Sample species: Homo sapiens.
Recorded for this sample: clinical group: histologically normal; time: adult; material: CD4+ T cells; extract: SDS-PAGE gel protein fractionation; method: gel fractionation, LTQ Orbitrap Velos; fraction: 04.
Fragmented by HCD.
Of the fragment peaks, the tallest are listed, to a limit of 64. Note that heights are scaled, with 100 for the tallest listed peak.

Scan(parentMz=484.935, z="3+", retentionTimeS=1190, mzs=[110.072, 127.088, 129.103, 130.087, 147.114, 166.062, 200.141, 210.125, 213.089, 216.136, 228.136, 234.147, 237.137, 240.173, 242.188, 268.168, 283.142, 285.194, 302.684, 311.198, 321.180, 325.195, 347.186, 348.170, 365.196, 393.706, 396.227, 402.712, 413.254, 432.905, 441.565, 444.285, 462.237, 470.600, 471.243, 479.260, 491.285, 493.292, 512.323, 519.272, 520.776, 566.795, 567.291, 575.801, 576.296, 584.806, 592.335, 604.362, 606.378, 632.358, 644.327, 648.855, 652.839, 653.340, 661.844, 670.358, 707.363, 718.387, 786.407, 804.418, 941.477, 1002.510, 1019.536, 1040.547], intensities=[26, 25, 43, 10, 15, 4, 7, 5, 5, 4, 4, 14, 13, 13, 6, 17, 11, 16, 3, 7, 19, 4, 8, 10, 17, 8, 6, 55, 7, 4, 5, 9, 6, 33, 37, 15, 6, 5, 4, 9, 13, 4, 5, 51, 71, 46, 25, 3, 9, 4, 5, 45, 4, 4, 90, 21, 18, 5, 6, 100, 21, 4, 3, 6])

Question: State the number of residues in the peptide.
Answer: 13 amino acid residues.

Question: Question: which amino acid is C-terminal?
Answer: That is lysine (K).

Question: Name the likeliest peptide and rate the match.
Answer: [Carbamyl]-LKQVHPDTGISSK
Match probability: 0.90
Not ruled out: none in contention

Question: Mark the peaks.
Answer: 804.42: y8 | 576.30: y11-NH3++ | 402.71: y8++ | 575.80: y11-H2O++ | 584.81: y11++ | 648.86: y12++ | 129.10: a1 | 471.24: y9++ | 110.07: imm(H) | 592.34: y6 | 941.48: y9 | 321.18: y3 | 707.36: y7 | 365.20: internal-QVH | 268.17: b2-NH3 | 285.19: b2 | 147.11: y1 | 479.26: prec-NH3+++ | 234.15: y2 | 520.78: y10++ | 237.14: internal-VH | 130.09: y1-NH3 | 393.71: y8-H2O++ | 200.14: internal-QV-CO | 413.25: b3 | 396.23: b3-NH3 | 1040.55: y10 | 491.29: y5 | 786.41: y8-H2O | 462.24: y9-H2O++ | 493.29: internal-KQVH | 213.09: internal-PD | 1002.51: b9-NH3 | 216.14: y2-H2O | 512.32: b4 | 432.91: y12+++ | 325.20: b5++ | 228.14: internal-QV | 632.36: b5-NH3 | 1019.54: b9